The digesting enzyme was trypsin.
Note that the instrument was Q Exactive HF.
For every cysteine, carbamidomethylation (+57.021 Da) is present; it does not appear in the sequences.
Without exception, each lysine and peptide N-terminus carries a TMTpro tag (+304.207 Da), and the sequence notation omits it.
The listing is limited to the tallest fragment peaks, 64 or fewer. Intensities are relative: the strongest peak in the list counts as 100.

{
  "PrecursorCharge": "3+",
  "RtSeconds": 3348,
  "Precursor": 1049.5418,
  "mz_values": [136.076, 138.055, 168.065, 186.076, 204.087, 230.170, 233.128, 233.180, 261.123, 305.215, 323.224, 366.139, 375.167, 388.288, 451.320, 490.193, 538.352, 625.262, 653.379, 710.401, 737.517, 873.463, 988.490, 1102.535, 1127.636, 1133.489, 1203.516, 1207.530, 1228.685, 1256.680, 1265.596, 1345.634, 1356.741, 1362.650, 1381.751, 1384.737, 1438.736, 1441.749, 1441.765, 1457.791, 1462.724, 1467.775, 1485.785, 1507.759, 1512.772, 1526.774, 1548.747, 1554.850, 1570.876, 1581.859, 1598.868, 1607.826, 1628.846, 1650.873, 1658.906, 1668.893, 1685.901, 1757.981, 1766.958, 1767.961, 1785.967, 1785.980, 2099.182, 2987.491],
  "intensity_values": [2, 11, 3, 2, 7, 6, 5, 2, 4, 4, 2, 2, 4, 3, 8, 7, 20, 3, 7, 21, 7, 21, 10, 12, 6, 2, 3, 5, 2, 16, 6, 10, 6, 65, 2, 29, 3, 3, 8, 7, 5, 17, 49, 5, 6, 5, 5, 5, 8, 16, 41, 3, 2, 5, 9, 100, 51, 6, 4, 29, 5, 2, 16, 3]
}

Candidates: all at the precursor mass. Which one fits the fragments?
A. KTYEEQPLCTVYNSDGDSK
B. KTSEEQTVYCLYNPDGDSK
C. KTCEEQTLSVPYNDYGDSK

Candidate C, KTCEEQTLSVPYNDYGDSK. Matched b and y ions by option: 5 for A, 5 for B and 17 for C.

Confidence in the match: near certain
Annotation:
m/z 136.076: immonium Y
m/z 233.128: internal PY-CO
m/z 261.123: internal PY
m/z 305.215: cleaved tag
m/z 375.167: internal PYN
m/z 451.320: y1+
m/z 490.193: internal PYND
m/z 538.352: y2+
m/z 653.379: y3+
m/z 710.401: y4+
m/z 737.517: b1+
m/z 873.463: y5+
m/z 988.490: y6+
m/z 1102.535: y7+
m/z 1127.636: b4+
m/z 1228.685: a5+
m/z 1256.680: b5+
m/z 1265.596: y8+
m/z 1345.634: y9-NH3+
m/z 1356.741: a6+
m/z 1362.650: y9+
m/z 1384.737: b6+
m/z 1457.791: a7+
m/z 1467.775: b7-H2O+
m/z 1485.785: b7+
m/z 1548.747: y11+
m/z 1570.876: a8+
m/z 1598.868: b8+
m/z 1685.901: b9+
m/z 1766.958: b10-H2O+